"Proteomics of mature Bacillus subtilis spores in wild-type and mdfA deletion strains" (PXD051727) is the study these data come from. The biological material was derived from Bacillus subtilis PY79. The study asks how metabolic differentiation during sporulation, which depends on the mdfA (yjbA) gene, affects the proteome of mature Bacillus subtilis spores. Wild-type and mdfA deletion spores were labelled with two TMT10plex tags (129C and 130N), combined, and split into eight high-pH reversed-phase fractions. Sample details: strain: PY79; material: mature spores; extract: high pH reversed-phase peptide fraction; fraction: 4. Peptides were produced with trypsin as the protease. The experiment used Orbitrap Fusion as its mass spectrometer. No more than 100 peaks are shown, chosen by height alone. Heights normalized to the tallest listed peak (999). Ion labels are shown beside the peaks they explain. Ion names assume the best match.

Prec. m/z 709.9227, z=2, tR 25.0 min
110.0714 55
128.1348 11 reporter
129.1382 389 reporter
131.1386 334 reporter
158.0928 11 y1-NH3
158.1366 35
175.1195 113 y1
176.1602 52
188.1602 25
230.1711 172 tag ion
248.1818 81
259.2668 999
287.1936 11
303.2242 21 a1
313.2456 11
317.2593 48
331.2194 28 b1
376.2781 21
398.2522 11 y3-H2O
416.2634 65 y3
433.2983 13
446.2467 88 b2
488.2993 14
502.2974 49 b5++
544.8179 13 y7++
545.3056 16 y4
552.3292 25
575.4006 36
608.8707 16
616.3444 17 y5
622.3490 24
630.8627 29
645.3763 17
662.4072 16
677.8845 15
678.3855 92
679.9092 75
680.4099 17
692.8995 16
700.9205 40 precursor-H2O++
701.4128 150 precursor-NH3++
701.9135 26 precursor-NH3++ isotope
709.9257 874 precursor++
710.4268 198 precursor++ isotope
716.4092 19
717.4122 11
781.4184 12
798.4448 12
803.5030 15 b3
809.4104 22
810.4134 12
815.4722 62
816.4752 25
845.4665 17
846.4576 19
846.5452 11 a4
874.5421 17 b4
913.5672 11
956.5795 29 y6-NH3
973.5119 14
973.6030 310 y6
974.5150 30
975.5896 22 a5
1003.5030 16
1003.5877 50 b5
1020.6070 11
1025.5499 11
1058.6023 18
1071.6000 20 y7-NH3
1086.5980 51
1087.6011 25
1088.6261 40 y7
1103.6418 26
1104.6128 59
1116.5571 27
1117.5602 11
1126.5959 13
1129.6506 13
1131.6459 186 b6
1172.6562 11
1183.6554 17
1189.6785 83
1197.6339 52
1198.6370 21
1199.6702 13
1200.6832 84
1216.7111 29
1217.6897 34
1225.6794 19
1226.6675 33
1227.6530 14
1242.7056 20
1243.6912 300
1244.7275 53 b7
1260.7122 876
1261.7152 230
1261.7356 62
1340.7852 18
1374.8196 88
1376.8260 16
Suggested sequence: [TMT6plex]-TDK[TMT6plex]AEQLR
Match probability: 0.99
Also possible: -
Chemical formula: C55[13C]8H109N15[15N]2O19
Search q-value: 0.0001
Protein match: S-adenosylmethionine synthase (metK, P54419)
Order taken from the database: none